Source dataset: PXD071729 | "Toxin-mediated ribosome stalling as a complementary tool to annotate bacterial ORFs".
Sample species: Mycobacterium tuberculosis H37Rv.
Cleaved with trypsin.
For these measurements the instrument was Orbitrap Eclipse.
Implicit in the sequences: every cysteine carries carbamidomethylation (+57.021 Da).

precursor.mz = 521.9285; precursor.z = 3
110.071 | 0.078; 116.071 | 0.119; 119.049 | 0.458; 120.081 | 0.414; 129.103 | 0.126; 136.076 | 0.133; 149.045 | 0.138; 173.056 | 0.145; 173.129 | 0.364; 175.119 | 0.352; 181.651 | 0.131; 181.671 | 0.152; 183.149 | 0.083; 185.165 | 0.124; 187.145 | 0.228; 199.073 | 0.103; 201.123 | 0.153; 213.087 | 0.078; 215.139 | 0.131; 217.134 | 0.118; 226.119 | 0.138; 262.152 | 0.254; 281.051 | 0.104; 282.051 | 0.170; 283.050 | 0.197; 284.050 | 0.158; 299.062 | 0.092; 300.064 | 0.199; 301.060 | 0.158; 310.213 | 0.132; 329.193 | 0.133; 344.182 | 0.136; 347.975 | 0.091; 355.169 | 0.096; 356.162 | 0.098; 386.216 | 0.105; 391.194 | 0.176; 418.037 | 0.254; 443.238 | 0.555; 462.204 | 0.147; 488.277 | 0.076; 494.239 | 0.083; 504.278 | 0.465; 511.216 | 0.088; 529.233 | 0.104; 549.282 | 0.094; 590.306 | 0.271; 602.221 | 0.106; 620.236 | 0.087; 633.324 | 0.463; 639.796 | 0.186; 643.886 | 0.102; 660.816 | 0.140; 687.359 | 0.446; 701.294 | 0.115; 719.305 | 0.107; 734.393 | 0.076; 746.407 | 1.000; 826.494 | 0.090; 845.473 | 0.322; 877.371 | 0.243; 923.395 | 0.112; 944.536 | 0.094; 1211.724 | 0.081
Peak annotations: [(173.129, "a(2)"), (175.119, "y(1)"), (201.123, "b(2)"), (262.152, "y(2)"), (391.194, "y(3)"), (504.278, "y(4)"), (602.221, "b(6)-H2O"), (620.236, "b(6)"), (633.324, "y(5)"), (701.294, "b(7)-H2O"), (719.305, "b(7)"), (746.407, "y(6)"), (845.473, "y(7)"), (944.536, "y(8)")]
Peptide call: TVGDSCVVLELESR
Match confidence: secure
Modified residues: only the fixed ones | Elemental formula: C64H110N18O25S | Error: +1.7 ppm | Explained intensity: 34% | Bond coverage: 9 of 13 | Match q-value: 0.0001 | From protein: Uncharacterized protein (Rv0108c, O53630) | Location: 30-43 | Organism: Mycobacterium tuberculosis | Neutral mass: 1562.764 Da | Stretches of unproven order: T1-V2, G3-C6